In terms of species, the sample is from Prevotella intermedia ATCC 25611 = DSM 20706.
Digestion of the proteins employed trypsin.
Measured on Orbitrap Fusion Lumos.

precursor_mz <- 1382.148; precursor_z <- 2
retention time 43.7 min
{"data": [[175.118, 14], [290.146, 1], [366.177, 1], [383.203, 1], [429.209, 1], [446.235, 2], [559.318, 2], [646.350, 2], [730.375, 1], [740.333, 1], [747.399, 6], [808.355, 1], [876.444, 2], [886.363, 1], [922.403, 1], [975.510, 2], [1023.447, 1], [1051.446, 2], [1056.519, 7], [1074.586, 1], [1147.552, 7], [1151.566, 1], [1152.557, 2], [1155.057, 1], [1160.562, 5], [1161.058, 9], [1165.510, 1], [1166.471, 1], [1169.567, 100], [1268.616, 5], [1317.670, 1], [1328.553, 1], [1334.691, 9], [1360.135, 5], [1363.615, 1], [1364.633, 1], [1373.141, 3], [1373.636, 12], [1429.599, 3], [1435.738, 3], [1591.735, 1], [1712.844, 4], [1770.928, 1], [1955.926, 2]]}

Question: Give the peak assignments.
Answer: 175.118 (y1+) | 290.146 (y2+) | 446.235 (y4+) | 559.318 (y5+) | 646.350 (y6+) | 747.399 (y7+) | 876.444 (y8+) | 975.510 (y9+) | 1074.586 (y10+) | 1334.691 (y12+) | 1435.738 (y13+) | 1712.844 (y15+) | 1955.926 (y17+) | 1056.519 (y18++) | 1169.567 (y20++) | 808.355 (b6+) | 922.403 (b7+) | 1051.446 (b8+) | 1328.553 (b10+) | 1429.599 (b11+) | 429.209 (y4-NH3+) | 730.375 (y7-NH3+) | 1317.670 (y12-NH3+) | 1160.562 (y20-H2O++) | 1161.058 (y20-NH3++) | 1023.447 (a8+) | 1373.141 (parent-H2O++) | 1373.636 (parent-NH3++) | 383.203 (internal PER) | 740.333 (internal PERNEN)

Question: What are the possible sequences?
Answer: YFDPERNENYTPYVVETSIGVDR
Probability: 0.99
Runners-up: none close

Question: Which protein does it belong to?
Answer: Glycine--tRNA ligase (glyQS, A0A2G8IB27), residues 356 to 378.